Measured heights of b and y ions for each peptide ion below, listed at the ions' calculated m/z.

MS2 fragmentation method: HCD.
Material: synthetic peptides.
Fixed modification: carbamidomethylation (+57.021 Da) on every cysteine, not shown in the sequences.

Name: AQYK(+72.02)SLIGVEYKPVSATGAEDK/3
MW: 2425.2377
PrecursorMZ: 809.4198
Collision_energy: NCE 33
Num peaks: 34
147.1128 11 y1
200.1030 56 b2
262.1397 11 y2
282.1448 3 b4^2
363.1663 8 b3
391.1823 4 y3
462.2195 3 y4
487.7431 4 y10^2
519.2409 9 y5
551.7906 6 y11^2
563.2824 4 b4
620.2886 8 y6
650.3144 3 b5
691.3257 5 y7
697.8436 4 y13^2
747.3777 2 y14^2
763.3985 3 b6
775.8885 20 y15^2
778.3577 19 y8
832.4305 16 y16^2
877.4261 4 y9
888.9725 8 y17^2
932.4885 41 y18^2
974.4789 100 y10
1032.5466 18 y19^2
1102.5739 17 y11
1114.0782 19 y20^2
1265.6372 15 y12
1394.6798 20 y13
1493.7482 4 y14
1550.7697 25 y15
1663.8538 6 y16
1776.9379 2 y17
1863.9698 3 y18

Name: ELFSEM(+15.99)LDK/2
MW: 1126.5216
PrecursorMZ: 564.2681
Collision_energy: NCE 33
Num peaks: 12
147.1128 21 y1
243.1339 27 b2
262.1397 20 y2
369.6706 3 y6^2
375.2238 16 y3
390.2024 2 b3
443.2048 9 y7^2
522.2592 21 y4
651.3018 27 y5
738.3339 100 y6
885.4022 67 y7
998.4863 3 y8

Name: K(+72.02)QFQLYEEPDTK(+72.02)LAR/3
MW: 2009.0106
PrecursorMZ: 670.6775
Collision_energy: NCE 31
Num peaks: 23
175.1190 42 y1
246.1561 26 y2
302.6581 10 b4^2
329.1819 27 b2
330.7056 2 y5^2
359.2401 22 y3
436.7455 50 y7^2
440.7318 2 b6^2
476.2504 11 b3
505.2531 10 b7^2
559.3562 6 y4
604.3090 33 b4
660.4039 40 y5
717.3930 52 b5
775.4308 34 y6
872.4836 100 y7
880.4564 14 b6
905.4545 1 y14^2
1001.5262 21 y8
1009.4989 4 b7
1130.5688 13 y9
1138.5415 3 b8
1293.6321 1 y10

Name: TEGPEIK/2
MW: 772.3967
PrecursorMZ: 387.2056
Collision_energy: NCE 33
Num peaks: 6
147.1128 100 y1
231.0975 3 b2
260.1969 7 y2
272.1605 89 y5^2
389.2395 74 y3
486.2922 5 y4

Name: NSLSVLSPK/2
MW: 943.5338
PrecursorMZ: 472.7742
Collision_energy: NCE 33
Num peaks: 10
147.1128 30 y1
202.0822 31 b2
244.1656 83 y2
315.1663 18 b3
331.1976 40 y3
402.1983 3 b4
444.2816 22 y4
543.3501 18 y5
630.3821 100 y6
830.4982 13 y8

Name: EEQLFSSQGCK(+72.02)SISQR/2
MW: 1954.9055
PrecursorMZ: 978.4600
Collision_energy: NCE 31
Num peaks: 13
175.1190 100 y1
259.0925 6 b2
303.1775 11 y2
387.1510 79 b3
390.2096 37 y3
500.2351 34 b4
503.2936 15 y4
590.3256 20 y5
647.3035 5 b5
734.3356 3 b6
790.4418 13 y6
1007.4938 12 y8
1222.5845 5 y10

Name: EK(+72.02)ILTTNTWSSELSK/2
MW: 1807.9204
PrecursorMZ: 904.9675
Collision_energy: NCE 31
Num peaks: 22
147.1128 9 y1
234.1448 13 y2
330.1660 100 b2
347.2289 9 y3
443.2500 45 b3
476.2715 7 y4
556.3341 7 b4
563.3035 9 y5
650.3356 25 y6
657.3818 1 b5
836.4149 15 y7
840.4462 2 y14^2
872.4724 1 b7
937.4625 8 y8
1051.5055 9 y9
1152.5531 30 y10
1159.5994 1 b9
1253.6008 44 y11
1333.6635 1 b11
1366.6849 44 y12
1479.7689 12 y13
1575.7900 1 b13